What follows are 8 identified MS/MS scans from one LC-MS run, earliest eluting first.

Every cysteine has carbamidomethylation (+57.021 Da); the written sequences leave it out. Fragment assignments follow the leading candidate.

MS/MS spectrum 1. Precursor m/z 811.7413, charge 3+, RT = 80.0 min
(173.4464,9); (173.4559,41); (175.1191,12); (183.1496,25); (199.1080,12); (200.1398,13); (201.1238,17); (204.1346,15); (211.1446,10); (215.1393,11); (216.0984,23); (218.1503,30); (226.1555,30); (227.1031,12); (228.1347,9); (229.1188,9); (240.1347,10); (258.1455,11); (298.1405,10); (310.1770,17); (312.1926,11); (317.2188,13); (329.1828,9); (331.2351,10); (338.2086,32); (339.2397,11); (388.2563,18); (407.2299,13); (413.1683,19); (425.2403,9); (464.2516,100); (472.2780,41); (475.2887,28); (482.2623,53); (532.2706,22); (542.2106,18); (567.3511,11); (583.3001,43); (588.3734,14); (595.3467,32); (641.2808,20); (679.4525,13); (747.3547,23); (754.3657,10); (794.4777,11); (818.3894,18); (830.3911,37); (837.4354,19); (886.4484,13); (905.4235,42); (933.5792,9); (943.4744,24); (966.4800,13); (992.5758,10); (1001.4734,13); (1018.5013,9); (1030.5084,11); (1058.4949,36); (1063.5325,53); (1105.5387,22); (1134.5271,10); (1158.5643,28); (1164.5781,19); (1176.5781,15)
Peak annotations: 204.1346 -> y2, 317.2188 -> y3, 747.3547 -> y7, 818.3894 -> y8, 905.4235 -> y9, 1018.5013 -> y10, 1105.5387 -> y11, 1176.5781 -> y12, 830.3911 -> b7, 943.4744 -> b8, 1030.5084 -> b9, 1158.5643 -> b10, 1001.4734 -> y10-NH3, 216.0984 -> internal-SAG, 240.1347 -> internal-VAS-H2O, 258.1455 -> internal-VAS, 329.1828 -> internal-ISQ
Ranked matches:
* KIESNEEISQVASISAGDEEIGK (confidence 98%)
Elemental formula: C101H169N27O42; Theoretical neutral mass: 2432.1918 Da; Matched intensity: 25%; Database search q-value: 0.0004; Protein: Chaperonin GroEL (groEL, Q8R5X7); Order not fixed by the main ion series: K1-E7, G17-E20, G22-K23

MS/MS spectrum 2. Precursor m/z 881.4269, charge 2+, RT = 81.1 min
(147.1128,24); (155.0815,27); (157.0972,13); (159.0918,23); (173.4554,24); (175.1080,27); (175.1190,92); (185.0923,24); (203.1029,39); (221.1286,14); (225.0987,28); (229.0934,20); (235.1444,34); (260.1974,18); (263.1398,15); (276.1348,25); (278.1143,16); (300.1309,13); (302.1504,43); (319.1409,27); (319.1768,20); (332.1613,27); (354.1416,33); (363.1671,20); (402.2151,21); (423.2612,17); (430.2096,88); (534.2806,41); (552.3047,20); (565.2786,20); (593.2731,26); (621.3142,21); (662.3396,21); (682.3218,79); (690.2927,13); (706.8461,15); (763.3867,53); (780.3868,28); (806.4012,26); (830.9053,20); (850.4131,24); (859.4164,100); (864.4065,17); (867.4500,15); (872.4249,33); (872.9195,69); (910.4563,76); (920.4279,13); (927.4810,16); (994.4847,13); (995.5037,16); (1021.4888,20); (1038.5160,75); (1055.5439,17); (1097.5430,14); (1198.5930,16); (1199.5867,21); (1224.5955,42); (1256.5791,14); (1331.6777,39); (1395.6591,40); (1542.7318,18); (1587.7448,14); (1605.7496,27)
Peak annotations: 175.1190 -> y1, 927.4810 -> y7, 1055.5439 -> y8, 621.3142 -> y9^2+, 706.8461 -> y11^2+, 780.3868 -> y12^2+, 830.9053 -> y13^2+, 203.1029 -> b2, 1587.7448 -> b13, 534.2806 -> y4-NH3, 662.3396 -> y5-NH3, 763.3867 -> y6-NH3, 910.4563 -> y7-NH3, 1038.5160 -> y8-NH3, 1224.5955 -> y9-NH3, 1395.6591 -> y11-NH3, 1542.7318 -> y12-NH3, 185.0923 -> b2-H2O, 332.1613 -> b3-H2O, 690.2927 -> b6-NH3, 175.1080 -> a2, 872.4249 -> parent-H2O^2+, 872.9195 -> parent-NH3^2+, 276.1348 -> internal-QF, 319.1409 -> internal-FGN, 159.0918 -> immonium W
Ranked matches:
* TTFGNWQFTQGYRR (confidence 99%)
Elemental formula: C80H112N24O22; Theoretical neutral mass: 1760.8383 Da; Matched intensity: 47%; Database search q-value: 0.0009; Protein: TonB-dependent receptor plug domain protein (HMPREF0397_0113, D5RA78); Order not fixed by the main ion series: G4-N5, F8-R13

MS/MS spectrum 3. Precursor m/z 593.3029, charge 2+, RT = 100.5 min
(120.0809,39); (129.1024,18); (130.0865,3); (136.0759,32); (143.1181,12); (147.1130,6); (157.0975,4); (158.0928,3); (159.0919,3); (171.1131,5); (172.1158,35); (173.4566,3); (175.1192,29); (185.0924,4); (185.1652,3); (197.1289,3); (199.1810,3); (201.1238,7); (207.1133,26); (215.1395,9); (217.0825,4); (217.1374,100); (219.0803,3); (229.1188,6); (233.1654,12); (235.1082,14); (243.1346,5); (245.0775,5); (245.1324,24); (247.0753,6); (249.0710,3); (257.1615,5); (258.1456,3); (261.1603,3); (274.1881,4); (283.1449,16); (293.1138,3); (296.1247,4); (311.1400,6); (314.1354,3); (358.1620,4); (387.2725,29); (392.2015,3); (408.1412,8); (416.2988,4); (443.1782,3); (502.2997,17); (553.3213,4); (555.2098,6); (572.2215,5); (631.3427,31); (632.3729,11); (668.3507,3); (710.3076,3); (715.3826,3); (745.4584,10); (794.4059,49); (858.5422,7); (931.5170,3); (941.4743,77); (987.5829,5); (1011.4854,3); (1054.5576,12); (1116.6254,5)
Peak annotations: 175.1192 -> y1, 274.1881 -> y2, 387.2725 -> y3, 502.2997 -> y4, 631.3427 -> y5, 794.4059 -> y6, 941.4743 -> y7, 1054.5576 -> y8, 245.1324 -> b2, 392.2015 -> b3, 1011.4854 -> b8, 158.0928 -> y1-NH3, 257.1615 -> y2-NH3, 217.1374 -> a2, 201.1238 -> internal-DL-CO, 217.0825 -> internal-ED-CO, 229.1188 -> internal-DL, 233.1654 -> internal-LF-CO, 245.0775 -> internal-ED, 261.1603 -> internal-LF, 283.1449 -> internal-FY-CO, 293.1138 -> internal-YE, 311.1400 -> internal-FY, 358.1620 -> internal-EDL, 408.1412 -> internal-YED, 555.2098 -> internal-FYED, 120.0809 -> immonium F, 136.0759 -> immonium Y
Ranked matches:
* MLFYEDLVR (confidence 99%)
Elemental formula: C55H84N12O15S; Theoretical neutral mass: 1184.5900 Da; Matched intensity: 69%; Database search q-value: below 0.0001; Protein: Uncharacterized protein (HMPREF0397_1607, D5REH2); Order not fixed by the main ion series: none

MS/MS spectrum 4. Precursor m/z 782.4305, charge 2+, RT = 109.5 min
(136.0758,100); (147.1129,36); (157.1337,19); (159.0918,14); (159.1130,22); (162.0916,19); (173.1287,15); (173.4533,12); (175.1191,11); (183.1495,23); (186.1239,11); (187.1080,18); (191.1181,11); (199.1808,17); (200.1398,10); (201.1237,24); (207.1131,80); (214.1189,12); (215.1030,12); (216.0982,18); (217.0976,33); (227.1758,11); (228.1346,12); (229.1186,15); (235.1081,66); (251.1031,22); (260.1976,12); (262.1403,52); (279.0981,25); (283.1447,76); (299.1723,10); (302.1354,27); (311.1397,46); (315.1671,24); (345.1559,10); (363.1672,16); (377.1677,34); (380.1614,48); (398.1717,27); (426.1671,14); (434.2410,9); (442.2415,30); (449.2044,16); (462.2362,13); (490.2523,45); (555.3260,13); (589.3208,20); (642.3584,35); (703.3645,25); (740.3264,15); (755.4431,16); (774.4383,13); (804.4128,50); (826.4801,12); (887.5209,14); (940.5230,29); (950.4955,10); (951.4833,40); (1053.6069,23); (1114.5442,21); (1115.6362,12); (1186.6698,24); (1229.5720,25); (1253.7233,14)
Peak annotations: 147.1129 -> y1, 442.2415 -> y4, 555.3260 -> y5, 642.3584 -> y6, 755.4431 -> y7, 826.4801 -> y8, 940.5230 -> y9, 1053.6069 -> y10, 1253.7233 -> y12, 311.1397 -> b2, 398.1717 -> b3, 380.1614 -> b3-H2O, 283.1447 -> a2, 299.1723 -> internal-LNA, 136.0758 -> immonium Y
Ranked matches:
* YFSILNAISIGHTK (confidence 99%)
Elemental formula: C73H114N18O20; Theoretical neutral mass: 1562.8457 Da; Matched intensity: 32%; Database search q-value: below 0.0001; Protein: ATPase (HMPREF0397_1698, D5RER3); Order not fixed by the main ion series: Y1-F2, G11-T13

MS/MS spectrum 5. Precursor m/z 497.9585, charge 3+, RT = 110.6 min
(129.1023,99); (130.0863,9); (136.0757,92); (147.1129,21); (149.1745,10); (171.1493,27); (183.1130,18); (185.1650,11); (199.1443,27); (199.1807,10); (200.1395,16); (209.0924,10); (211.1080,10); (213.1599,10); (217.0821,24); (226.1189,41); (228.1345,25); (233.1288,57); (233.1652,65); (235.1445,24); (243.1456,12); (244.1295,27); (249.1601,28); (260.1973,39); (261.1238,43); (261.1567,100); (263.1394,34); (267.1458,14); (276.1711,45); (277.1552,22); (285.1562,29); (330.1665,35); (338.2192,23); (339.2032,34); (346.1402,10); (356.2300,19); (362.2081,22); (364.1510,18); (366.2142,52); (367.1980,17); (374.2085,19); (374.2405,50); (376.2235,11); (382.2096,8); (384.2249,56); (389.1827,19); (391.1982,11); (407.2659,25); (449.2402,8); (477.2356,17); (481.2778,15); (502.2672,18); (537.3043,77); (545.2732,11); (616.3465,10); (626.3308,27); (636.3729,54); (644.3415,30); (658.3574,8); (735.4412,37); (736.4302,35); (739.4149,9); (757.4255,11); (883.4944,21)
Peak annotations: 147.1129 -> y1, 261.1567 -> y2, 374.2405 -> y3, 537.3043 -> y4, 636.3729 -> y5, 735.4412 -> y6, 228.1345 -> b2, 285.1562 -> b3, 384.2249 -> b4, 481.2778 -> b5, 644.3415 -> b6, 757.4255 -> b7, 129.1023 -> y1-H2O, 130.0863 -> y1-NH3, 243.1456 -> y2-H2O, 244.1295 -> y2-NH3, 356.2300 -> y3-H2O, 211.1080 -> b2-NH3, 267.1458 -> b3-H2O, 366.2142 -> b4-H2O, 367.1980 -> b4-NH3, 626.3308 -> b6-H2O, 739.4149 -> b7-H2O, 200.1395 -> a2, 616.3465 -> a6, 171.1493 -> internal-VV-CO, 185.1650 -> internal-IV-CO, 199.1443 -> internal-VV, 213.1599 -> internal-IV, 233.1288 -> internal-PY-CO, 235.1445 -> internal-VY-CO, 249.1601 -> internal-YI-CO, 261.1238 -> internal-PY, 263.1394 -> internal-VY, 277.1552 -> internal-YI, 362.2081 -> internal-VVY, 374.2085 -> internal-PYI, 376.2235 -> internal-YIV, 391.1982 -> internal-YLN, 136.0757 -> immonium Y
Ranked matches:
* QVGVPYIVVYLNK (confidence 99%)
Elemental formula: C72H114N16O18; Theoretical neutral mass: 1490.8497 Da; Matched intensity: 70%; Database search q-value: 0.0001; Protein: Elongation factor Tu (tuf, Q8R603); Order not fixed by the main ion series: Q1-V2
Likely interfering peptide: IFSEIFKL (2+, m/z 498.79): 260.1973 -> y2, 407.2659 -> y3, 477.2356 -> b4, 736.4302 -> y6, 883.4944 -> y7

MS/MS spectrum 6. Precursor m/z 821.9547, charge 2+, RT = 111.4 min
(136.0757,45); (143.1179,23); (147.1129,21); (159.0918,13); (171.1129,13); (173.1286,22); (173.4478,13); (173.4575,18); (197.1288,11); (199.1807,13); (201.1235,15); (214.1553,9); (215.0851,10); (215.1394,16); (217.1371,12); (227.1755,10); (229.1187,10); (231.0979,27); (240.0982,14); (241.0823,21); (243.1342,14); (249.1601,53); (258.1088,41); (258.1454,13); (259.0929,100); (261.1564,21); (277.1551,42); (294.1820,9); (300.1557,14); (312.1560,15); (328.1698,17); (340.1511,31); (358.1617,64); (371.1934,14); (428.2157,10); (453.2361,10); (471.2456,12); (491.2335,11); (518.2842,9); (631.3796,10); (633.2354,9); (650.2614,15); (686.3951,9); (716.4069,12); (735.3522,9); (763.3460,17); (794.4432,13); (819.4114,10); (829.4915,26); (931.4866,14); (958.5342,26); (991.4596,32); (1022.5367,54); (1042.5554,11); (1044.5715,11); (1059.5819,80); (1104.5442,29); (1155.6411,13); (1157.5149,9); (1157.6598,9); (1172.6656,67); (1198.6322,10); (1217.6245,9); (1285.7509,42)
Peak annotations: 147.1129 -> y1, 261.1564 -> y2, 716.4069 -> y6, 829.4915 -> y7, 958.5342 -> y8, 1059.5819 -> y9, 1172.6656 -> y10, 1285.7509 -> y11, 259.0929 -> b2, 358.1617 -> b3, 471.2456 -> b4, 1198.6322 -> b10, 1042.5554 -> y9-NH3, 1155.6411 -> y10-NH3, 241.0823 -> b2-H2O, 340.1511 -> b3-H2O, 453.2361 -> b4-H2O, 231.0979 -> a2, 197.1288 -> internal-LT-H2O, 199.1807 -> internal-LL-CO, 201.1235 -> internal-EV-CO, 215.1394 -> internal-LT, 227.1755 -> internal-LL, 229.1187 -> internal-EV, 243.1342 -> internal-EI
Ranked matches:
* EEVLLTEIRDALNK (confidence 99%)
Elemental formula: C71H123N19O25; Theoretical neutral mass: 1641.8938 Da; Matched intensity: 49%; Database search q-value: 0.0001; Protein: Large-conductance mechanosensitive channel (mscL, Q8RFE0); Order not fixed by the main ion series: R9-D10, A11-L12
Likely interfering peptide: GIEQILGDATEEIEK (2+, m/z 822.93): 171.1129 -> b2, 300.1557 -> b3, 428.2157 -> b4, 518.2842 -> y4, 819.4114 -> y7, 991.4596 -> y9, 1104.5442 -> y10, 1217.6245 -> y11

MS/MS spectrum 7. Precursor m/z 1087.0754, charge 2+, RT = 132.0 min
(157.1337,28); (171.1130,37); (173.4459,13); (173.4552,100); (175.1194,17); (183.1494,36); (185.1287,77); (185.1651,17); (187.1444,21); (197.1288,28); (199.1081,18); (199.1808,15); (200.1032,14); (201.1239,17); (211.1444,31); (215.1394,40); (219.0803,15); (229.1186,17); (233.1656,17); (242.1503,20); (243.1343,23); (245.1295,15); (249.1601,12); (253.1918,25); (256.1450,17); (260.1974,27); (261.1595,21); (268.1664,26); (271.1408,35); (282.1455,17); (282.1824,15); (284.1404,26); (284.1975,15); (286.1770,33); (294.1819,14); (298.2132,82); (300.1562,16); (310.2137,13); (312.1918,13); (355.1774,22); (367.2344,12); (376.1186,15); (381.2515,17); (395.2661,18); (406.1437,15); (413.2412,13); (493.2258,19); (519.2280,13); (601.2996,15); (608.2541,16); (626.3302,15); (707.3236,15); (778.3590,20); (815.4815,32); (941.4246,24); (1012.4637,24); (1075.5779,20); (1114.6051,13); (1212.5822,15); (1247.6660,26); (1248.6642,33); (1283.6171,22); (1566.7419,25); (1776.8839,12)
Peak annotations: 493.2258 -> y5, 608.2541 -> y6, 707.3236 -> y7, 778.3590 -> y8, 941.4246 -> y9, 1012.4637 -> y10, 1212.5822 -> y12, 1283.6171 -> y13, 1566.7419 -> y15, 1776.8839 -> y17, 185.1287 -> b2, 298.2132 -> b3, 157.1337 -> a2, 284.1975 -> internal-AIV, 310.2137 -> internal-IVP, 355.1774 -> internal-PWA, 381.2515 -> internal-AIVP, 626.3302 -> internal-PWASLA
Ranked matches:
* IAIVPIPWASLAYAVDGDSSK (confidence 90%)
Elemental formula: C101H157N23O30; Theoretical neutral mass: 2172.1467 Da; Matched intensity: 31%; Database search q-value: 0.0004; Protein: Periplasmic binding protein (HMPREF0397_0124, D5RA89); Order not fixed by the main ion series: I1-A2, P5-I6, P7-W8, S10-L11, G17-K21

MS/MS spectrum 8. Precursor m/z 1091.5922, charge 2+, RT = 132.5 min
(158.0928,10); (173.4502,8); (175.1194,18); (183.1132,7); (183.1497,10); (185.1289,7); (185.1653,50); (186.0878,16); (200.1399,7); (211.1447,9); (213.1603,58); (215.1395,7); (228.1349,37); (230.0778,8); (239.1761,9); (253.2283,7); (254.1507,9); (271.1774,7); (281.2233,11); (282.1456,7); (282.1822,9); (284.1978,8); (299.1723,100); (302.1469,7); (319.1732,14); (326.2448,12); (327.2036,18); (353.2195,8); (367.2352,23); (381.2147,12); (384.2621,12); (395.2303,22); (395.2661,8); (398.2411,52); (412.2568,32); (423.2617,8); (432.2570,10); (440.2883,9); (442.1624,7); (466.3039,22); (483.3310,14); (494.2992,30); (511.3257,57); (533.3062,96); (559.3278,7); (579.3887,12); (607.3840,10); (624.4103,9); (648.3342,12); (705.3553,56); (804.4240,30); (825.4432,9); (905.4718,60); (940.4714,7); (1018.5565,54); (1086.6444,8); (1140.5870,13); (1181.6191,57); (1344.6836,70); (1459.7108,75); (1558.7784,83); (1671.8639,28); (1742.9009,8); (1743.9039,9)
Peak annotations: 175.1194 -> y1, 319.1732 -> y3, 432.2570 -> y4, 533.3062 -> y5, 648.3342 -> y6, 705.3553 -> y7, 804.4240 -> y8, 905.4718 -> y9, 1018.5565 -> y10, 1181.6191 -> y11, 1344.6836 -> y12, 1459.7108 -> y13, 1558.7784 -> y14, 1671.8639 -> y15, 1742.9009 -> y16, 213.1603 -> b2, 326.2448 -> b3, 440.2883 -> b4, 511.3257 -> b5, 624.4103 -> b6, 158.0928 -> y1-NH3, 302.1469 -> y3-NH3, 423.2617 -> b4-NH3, 494.2992 -> b5-NH3, 607.3840 -> b6-NH3, 185.1653 -> a2, 483.3310 -> a5, 185.1289 -> internal-AI, 186.0878 -> internal-NA, 200.1399 -> internal-LN-CO, 215.1395 -> internal-LT, 228.1349 -> internal-LN, 284.1978 -> internal-AIV, 299.1723 -> internal-LNA, 327.2036 -> internal-VLN, 398.2411 -> internal-VLNA, 412.2568 -> internal-LNAI, 442.1624 -> internal-DYY, 1743.9039 -> y16 13C
Ranked matches:
* LVLNAIVDYYLTVGDTIGSR (confidence 99%)
Elemental formula: C99H160N24O31; Theoretical neutral mass: 2181.1681 Da; Matched intensity: 83%; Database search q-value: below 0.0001; Protein: Heat-inducible transcription repressor HrcA (hrcA, Q8RH08); Order not fixed by the main ion series: L1-V2, G18-S19

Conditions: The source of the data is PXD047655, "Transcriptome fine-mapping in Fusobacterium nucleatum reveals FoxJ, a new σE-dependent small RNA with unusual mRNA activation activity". The sample originates from Fusobacterium nucleatum subsp. nucleatum ATCC 23726. Recorded for this sample: strain: ATCC 23726; material: cells; genome: NZ_CP028109.1. Protease: trypsin. Instrument used: Orbitrap Fusion. Fragmentation used: HCD.